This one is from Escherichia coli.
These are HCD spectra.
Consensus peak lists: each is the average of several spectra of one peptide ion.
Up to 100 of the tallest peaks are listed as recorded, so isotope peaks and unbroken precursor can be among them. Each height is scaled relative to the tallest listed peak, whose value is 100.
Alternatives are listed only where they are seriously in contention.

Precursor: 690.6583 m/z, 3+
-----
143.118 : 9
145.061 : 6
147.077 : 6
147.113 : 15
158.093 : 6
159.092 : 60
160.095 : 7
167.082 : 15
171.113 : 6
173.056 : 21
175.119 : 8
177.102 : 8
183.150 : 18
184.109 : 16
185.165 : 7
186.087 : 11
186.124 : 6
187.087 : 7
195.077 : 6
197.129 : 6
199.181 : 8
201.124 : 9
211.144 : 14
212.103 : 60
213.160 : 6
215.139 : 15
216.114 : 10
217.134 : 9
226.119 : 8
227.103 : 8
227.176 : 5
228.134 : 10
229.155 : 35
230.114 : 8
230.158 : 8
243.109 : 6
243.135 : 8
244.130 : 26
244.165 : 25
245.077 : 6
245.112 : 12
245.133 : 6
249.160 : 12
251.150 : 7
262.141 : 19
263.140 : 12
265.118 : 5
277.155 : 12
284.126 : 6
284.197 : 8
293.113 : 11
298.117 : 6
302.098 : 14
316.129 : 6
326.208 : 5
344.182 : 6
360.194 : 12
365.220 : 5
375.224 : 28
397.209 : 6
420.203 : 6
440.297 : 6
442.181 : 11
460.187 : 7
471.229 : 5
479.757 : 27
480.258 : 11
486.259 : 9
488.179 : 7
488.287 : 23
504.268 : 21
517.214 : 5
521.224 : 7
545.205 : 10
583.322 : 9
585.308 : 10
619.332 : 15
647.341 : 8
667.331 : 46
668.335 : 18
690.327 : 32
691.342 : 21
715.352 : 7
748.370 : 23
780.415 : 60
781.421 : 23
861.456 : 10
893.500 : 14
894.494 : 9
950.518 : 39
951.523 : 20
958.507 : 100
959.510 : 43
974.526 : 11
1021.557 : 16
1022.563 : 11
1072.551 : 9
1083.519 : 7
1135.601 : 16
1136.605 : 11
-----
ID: GDEWGFGWNAGILYELDK (secure)
Theoretical neutral mass: 2068.9531 Da
Share of listed intensity explained: 38%
Residues the ladder does not order: G1-D2, F6-W8
Matched peaks:
immonium W	159.092
y6	780.415
y5	667.331
y8	950.518
y3	375.224
y2-H2O	244.130
y6 13C	781.421
b2	173.056
y4	504.268
y8 13C	951.523
y2	262.141
y5 13C	668.335
y10	1135.601
y9	1021.557
y1	147.113
b3	302.098
y7	893.500
y2-NH3	245.112
y9 13C	1022.563
y10 13C	1136.605
b5	545.205
y4-H2O	486.259
y7 13C	894.494
int GIL	284.197
b4	488.179
int YELD	521.224
immonium W 13C	160.095
a4	460.187
a2	145.061
int NAG	243.109